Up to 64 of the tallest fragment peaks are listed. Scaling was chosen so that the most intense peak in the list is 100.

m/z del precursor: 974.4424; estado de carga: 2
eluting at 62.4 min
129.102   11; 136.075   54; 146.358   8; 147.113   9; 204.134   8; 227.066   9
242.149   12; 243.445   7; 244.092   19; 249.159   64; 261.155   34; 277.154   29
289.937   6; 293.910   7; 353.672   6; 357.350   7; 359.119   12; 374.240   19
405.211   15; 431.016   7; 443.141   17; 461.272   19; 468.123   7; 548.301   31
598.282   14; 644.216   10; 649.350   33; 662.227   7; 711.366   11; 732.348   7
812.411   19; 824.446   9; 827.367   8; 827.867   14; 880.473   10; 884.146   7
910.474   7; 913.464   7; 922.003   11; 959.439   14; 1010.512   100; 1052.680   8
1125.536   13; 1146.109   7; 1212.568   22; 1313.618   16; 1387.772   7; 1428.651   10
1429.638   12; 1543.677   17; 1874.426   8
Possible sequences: {"YLQDDTSDPTYTSSLGGK": "firm"}
Chemical formula: C83H126N20O34
Peak identities:
129.102   11 "y1-H2O"; 136.075   54 "immonium Y"; 146.358   8 "n/a"; 147.113   9 "y1"; 204.134   8 "y2"; 227.066   9 "n/a"
242.149   12 "int LQ"; 243.445   7 "n/a"; 244.092   19 "int QD"; 249.159   64 "a2"; 261.155   34 "y3"; 277.154   29 "b2"
289.937   6 "n/a"; 293.910   7 "n/a"; 353.672   6 "n/a"; 357.350   7 "n/a"; 359.119   12 "int QDD"; 374.240   19 "y4"
405.211   15 "b3"; 431.016   7 "n/a"; 443.141   17 "n/a"; 461.272   19 "y5"; 468.123   7 "n/a"; 548.301   31 "y6"
598.282   14 "y12-NH3²⁺"; 644.216   10 "n/a"; 649.350   33 "y7"; 662.227   7 "n/a"; 711.366   11 "n/a"; 732.348   7 "n/a"
812.411   19 "y8"; 824.446   9 "n/a"; 827.367   8 "y16-H2O²⁺"; 827.867   14 "y16-NH3²⁺"; 880.473   10 "n/a"; 884.146   7 "n/a"
910.474   7 "n/a"; 913.464   7 "y9"; 922.003   11 "n/a"; 959.439   14 "n/a"; 1010.512   100 "y10"; 1052.680   8 "n/a"
1125.536   13 "y11"; 1146.109   7 "n/a"; 1212.568   22 "y12"; 1313.618   16 "y13"; 1387.772   7 "n/a"; 1428.651   10 "y14"
1429.638   12 "n/a"; 1543.677   17 "y15"; 1874.426   8 "n/a"

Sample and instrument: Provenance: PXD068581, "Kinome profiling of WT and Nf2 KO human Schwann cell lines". Taxonomy: Homo sapiens. Kinome profiling of an immortalized human Schwann cell line (02.3 2lambda) comparing a control line with three NF2 knockout clones generated by CRISPR-Cas9, to find kinases altered by NF2 loss in schwannoma models. Kinases were enriched by multiplexed inhibitor beads and measured by LC-MS/MS. Protein digestion was performed with trypsin. Spectra were acquired by HCD fragmentation; the instrument was Q Exactive HF.